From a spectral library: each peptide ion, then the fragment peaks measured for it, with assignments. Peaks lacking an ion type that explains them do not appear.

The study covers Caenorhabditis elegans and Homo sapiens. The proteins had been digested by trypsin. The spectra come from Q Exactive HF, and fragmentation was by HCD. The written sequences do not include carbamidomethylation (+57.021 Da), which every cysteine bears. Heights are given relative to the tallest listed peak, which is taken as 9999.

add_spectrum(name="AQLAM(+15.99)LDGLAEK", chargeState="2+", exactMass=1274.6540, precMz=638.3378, peaks={101.071: (3296, "Q immonium"), 102.055: (1803, "E immonium"), 104.053: (636, "M immonium"), 129.102: (3501, "y1-18"), 130.087: (2115, "y1-17"), 147.113: (4143, "y1"), 183.076: (4079, "b2-17"), 200.103: (9999, "b2"), 242.150: (733, "GLA internal"), 258.145: (1769, "y2-18"), 286.140: (623, "LDG internal"), 313.187: (1723, "b3"), 329.181: (770, "y3-18"), 347.192: (1339, "y3"), 517.300: (1826, "y5"), 632.327: (1031, "y6"), 745.414: (1123, "y7"), 828.449: (1003, "y8-64"), 899.484: (1540, "y9-64"), 963.489: (1258, "y9"), 1012.565: (1093, "y10-64"), 1076.562: (707, "y10")})
Confidence in the match: firm

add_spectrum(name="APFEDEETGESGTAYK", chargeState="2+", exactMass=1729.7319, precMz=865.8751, peaks={120.081: (7628, "F immonium"), 129.102: (3183, "y1-18"), 130.086: (1665, "y1-17"), 136.076: (2644, "Y immonium"), 141.102: (8731, "a2"), 147.113: (4598, "y1"), 169.097: (9999, "b2"), 217.082: (1591, "ES internal"), 217.134: (7687, "PF-28 internal"), 245.077: (863, "ED internal"), 245.128: (4725, "PF internal"), 249.123: (2295, "FE-28 internal"), 277.117: (1008, "FE internal"), 310.176: (4707, "y2"), 316.165: (3115, "b3"), 374.121: (798, "EDE internal"), 374.171: (3858, "PFE internal"), 381.213: (2951, "y3"), 392.146: (1356, "FED internal"), 417.214: (1124, "a4"), 445.208: (3162, "b4"), 482.259: (1605, "y4"), 489.196: (4545, "PFED internal"), 539.282: (2221, "y5"), 560.234: (1687, "b5"), 618.240: (1038, "PFEDE internal"), 626.311: (5235, "y6"), 689.278: (1242, "b6"), 755.348: (845, "y7"), 812.378: (4619, "y8"), 818.314: (1007, "b7"), 821.339: (1023, "y15-18^2+"), 830.355: (4961, "y15^2+"), 856.875: (888, "precursor-18^2+"), 913.427: (5696, "y9"), 1042.467: (4498, "y10"), 1171.508: (3985, "y11"), 1268.523: (1374, "y12-18"), 1286.532: (7639, "y12"), 1397.551: (1404, "y13-18"), 1415.580: (6117, "y13"), 1544.630: (897, "y14-18"), 1562.643: (5536, "y14")})
Confidence in the match: firm

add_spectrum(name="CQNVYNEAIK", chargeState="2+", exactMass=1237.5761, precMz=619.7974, peaks={86.097: (9999, "L/I immonium"), 101.071: (2188, "Q immonium"), 101.108: (781, "K immonium"), 102.055: (2277, "E immonium"), 129.102: (7434, "y1-18"), 130.086: (3161, "y1-17"), 133.043: (3315, "a1"), 136.076: (4322, "Y immonium"), 147.113: (6575, "y1"), 260.197: (1612, "y2"), 289.098: (1986, "b2"), 403.138: (1303, "b3"), 407.157: (989, "YNE internal"), 460.279: (1079, "y4"), 574.325: (736, "y5"), 737.387: (2137, "y6"), 950.491: (1369, "y8")})
Confidence in the match: firm

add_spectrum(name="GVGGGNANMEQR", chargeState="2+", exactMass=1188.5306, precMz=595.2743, peaks={84.045: (396, "E-18 immonium"), 87.056: (396, "N immonium"), 102.056: (511, "E immonium"), 129.102: (9999, "a2"), 157.097: (2221, "b2"), 158.092: (403, "y1-17"), 172.072: (652, "GGG internal"), 175.119: (2161, "y1"), 214.118: (448, "b3"), 229.094: (495, "GGN internal"), 286.150: (353, "y2-17"), 303.177: (1634, "y2"), 432.221: (984, "y3"), 563.262: (1673, "y4"), 586.271: (344, "precursor-18^2+"), 660.278: (351, "y5-17"), 677.304: (2205, "y5"), 748.344: (1637, "y6"), 862.379: (526, "y7"), 919.405: (710, "y8"), 976.428: (599, "y9"), 1033.449: (3738, "y10")})
Confidence in the match: firm